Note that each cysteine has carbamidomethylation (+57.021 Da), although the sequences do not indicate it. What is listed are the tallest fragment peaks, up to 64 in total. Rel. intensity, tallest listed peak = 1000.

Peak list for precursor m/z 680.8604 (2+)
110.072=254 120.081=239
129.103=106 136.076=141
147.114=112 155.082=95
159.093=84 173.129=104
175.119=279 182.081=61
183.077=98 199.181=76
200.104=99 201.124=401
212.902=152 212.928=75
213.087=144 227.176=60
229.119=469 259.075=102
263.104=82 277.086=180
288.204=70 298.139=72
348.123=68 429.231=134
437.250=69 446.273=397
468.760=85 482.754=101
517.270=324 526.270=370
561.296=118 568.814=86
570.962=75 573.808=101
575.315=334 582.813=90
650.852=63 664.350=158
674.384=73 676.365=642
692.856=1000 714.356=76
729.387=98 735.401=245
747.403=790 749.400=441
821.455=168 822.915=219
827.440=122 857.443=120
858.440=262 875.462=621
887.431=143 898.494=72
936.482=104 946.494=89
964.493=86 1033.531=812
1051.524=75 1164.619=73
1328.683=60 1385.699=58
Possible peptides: {"DLVPDFLEVTGR": 0.99}
Molecular formula: C61H97N15O20
Precursor mass error: +2.1 ppm
Bond coverage: 7 of 11
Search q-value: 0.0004
Source protein: Guanylate-binding protein 1 isoform X1 (gbp1, A0AC58GPQ2)
Position in protein: 257-268
Residues the ladder does not order: D1-L2, E8-G11
What each peak is:
ion	m/z
y9	1033.531
b2	229.119
a2	201.124
y9^2+	517.270
y1	175.119
F immonium	120.081
y7	821.455
y5	561.296
y8	936.482
y6	674.384
Further peaks fit a co-eluting peptide: ISVHYNIHSLYGLM[+15.9949]EAQATESALR [z=4] - y2 288.204, b4 437.250, y4 446.273, y5 575.315, y6 676.365, b6 714.356, y7 747.403, b7 827.440, y8 875.462, y9 946.494, b10 1164.619

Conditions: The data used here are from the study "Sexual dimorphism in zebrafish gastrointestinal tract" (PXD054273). The sample comes from Danio rerio. Sample details: material: gastrointestinal tract. Cleavage enzyme: trypsin. Recorded with HCD fragmentation (instrument: Q Exactive HF).